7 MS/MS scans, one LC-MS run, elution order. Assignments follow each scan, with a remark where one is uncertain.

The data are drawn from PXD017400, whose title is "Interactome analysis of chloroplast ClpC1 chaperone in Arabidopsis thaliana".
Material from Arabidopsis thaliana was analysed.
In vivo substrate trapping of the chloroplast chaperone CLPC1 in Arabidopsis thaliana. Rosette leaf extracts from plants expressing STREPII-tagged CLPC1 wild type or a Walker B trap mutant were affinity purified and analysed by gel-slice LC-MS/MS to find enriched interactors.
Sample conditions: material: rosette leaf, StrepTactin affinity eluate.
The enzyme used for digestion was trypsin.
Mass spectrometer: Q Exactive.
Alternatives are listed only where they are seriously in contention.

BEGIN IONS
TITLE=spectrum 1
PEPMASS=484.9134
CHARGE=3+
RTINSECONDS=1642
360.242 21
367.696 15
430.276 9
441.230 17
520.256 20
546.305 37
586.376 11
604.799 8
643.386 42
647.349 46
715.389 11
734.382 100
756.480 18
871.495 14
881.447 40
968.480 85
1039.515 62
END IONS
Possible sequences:
- LNWASFSTGEK[+57.0215]R (prob. 65%)
Ions assigned: 360.24 y2+ | 546.31 y4+ | 647.35 y5+ | 734.38 y6+ | 367.70 y6++ | 881.45 y7+ | 441.23 y7++ | 968.48 y8+ | 1039.52 y9+ | 520.26 y9++ | 604.80 y10-NH3++

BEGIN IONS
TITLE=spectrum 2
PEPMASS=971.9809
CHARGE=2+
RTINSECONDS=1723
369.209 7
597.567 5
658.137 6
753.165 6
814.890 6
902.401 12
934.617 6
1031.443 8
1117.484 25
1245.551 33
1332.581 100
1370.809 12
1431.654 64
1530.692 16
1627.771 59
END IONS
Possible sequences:
- LTTPVVSGASQGSGEYFSR (prob. 90%)
Ions assigned: 902.40 y8+ | 1117.48 y10+ | 1245.55 y12+ | 1332.58 y13+ | 1431.65 y14+ | 1627.77 y16+

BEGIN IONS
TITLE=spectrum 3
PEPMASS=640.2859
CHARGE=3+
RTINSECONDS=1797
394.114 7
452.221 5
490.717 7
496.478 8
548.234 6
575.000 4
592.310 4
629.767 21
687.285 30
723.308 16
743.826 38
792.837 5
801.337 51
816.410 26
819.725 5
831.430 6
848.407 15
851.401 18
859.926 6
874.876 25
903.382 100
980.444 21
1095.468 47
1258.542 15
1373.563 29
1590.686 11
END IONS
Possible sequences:
- IGFDLDYDEKD[-18.0106]SSYNR (prob. 60%)
- IGFDLDYDEKDS[-18.0106]SYNR (prob. 15%)
- IGFDLDYDEKDSS[-18.0106]YNR (prob. 15%)
Positional isomers that this scan does not fully resolve.
Ions assigned, assuming the first: 452.22 y3+ | 723.31 y6+ | 851.40 y7+ | 980.44 y8+ | 490.72 y8++ | 1095.47 y9+ | 548.23 y9++ | 1258.54 y10+ | 629.77 y10++ | 1373.56 y11+ | 687.29 y11++ | 743.83 y12++ | 801.34 y13++ | 874.88 y14++ | 903.38 y15++ | 792.84 y13-NH3++

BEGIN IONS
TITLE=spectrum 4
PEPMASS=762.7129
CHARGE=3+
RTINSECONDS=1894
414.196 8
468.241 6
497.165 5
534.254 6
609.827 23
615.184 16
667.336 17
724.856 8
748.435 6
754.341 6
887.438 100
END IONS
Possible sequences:
- ADLNVPLDDN[+0.9840]QTITDDTRIR (prob. 85%)
Ions assigned: 609.83 y10++ | 667.34 y11++ | 724.86 y12++ | 887.44 y15++ | 414.20 b4+

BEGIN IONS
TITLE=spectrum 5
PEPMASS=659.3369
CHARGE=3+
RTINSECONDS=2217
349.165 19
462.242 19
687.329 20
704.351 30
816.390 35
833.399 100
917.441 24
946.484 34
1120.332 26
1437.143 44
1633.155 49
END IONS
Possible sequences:
- HLSSLYDTLLEQNLC[+57.0215]R[+14.0157] (prob. 40%)
Ions assigned: 349.17 y2+ | 462.24 y3+ | 704.35 y5+ | 833.40 y6+ | 946.48 y7+ | 816.39 b7+ | 917.44 b8+ | 687.33 y5-NH3+

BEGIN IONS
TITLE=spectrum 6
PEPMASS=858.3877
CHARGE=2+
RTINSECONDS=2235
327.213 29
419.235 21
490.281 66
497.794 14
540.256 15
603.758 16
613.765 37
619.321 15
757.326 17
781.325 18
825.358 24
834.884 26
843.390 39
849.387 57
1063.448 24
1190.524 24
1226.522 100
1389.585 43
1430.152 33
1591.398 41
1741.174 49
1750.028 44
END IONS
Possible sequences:
- ALAAYYFGSEEAMIR with an aluminium ion in place of three protons (+23.958 Da); the site is not settled (prob. 40%)
Ions assigned: 419.24 y3+ | 490.28 y4+ | 619.32 y5+ | 1063.45 y9+ | 1226.52 y10+ | 613.77 y10++ | 1389.59 y11+ | 757.33 y13-H2O++ | 849.39 p-H2O++

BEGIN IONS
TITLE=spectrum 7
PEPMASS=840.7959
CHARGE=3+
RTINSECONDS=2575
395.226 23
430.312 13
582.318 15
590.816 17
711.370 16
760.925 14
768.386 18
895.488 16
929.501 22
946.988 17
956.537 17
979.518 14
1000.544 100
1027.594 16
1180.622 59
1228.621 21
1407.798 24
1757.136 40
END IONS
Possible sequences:
- [+42.0106]-AVSIKPEAGVEGLNIADNAAQLIGK (prob. 35%)
Ions assigned: 929.50 y9+ | 1000.54 y10+ | 895.49 b9+ | 1180.62 b12+ | 590.82 b12++ | 760.93 b15++ | 395.23 b4-H2O+